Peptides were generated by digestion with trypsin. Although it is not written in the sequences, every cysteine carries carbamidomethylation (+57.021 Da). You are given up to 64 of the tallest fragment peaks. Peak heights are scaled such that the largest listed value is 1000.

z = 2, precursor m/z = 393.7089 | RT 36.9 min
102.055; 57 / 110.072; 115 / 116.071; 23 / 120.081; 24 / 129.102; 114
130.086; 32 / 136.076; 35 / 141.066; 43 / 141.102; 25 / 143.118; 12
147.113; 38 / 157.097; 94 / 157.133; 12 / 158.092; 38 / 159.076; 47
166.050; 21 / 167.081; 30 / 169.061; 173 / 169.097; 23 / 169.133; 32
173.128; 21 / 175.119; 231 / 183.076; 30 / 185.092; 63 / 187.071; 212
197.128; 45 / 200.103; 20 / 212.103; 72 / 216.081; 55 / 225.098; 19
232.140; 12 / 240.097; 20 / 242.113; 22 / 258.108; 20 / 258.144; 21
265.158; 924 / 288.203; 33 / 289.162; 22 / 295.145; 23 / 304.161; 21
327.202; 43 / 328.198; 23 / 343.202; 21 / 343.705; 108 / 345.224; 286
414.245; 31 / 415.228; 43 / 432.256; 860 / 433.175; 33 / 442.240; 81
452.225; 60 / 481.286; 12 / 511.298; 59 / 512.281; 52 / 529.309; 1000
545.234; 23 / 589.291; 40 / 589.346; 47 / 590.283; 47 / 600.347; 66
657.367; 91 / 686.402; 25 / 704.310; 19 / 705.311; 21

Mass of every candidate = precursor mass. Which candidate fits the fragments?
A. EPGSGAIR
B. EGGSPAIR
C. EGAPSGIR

Answer: C

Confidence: 0.99
Ion assignments: a1+ = 102.055 | internal AP-CO = 141.102 | internal PS-CO = 157.097 | y1-NH3+ = 158.092 | a2+ = 159.076 | internal PS-H2O = 167.081 | b2-H2O+ = 169.061 | internal AP = 169.097 | y1+ = 175.119 | internal PS = 185.092 | b2+ = 187.071 | b3-H2O+ = 240.097 | internal PSG = 242.113 | b3+ = 258.108 | internal SGI = 258.144 | y5++ = 265.158 | y2+ = 288.203 | y3-NH3+ = 328.198 | y3+ = 345.224 | y4-H2O+ = 414.245 | y4-NH3+ = 415.228 | y4+ = 432.256 | y5-H2O+ = 511.298 | y5-NH3+ = 512.281 | y5+ = 529.309 | y6+ = 600.347 | y7+ = 657.367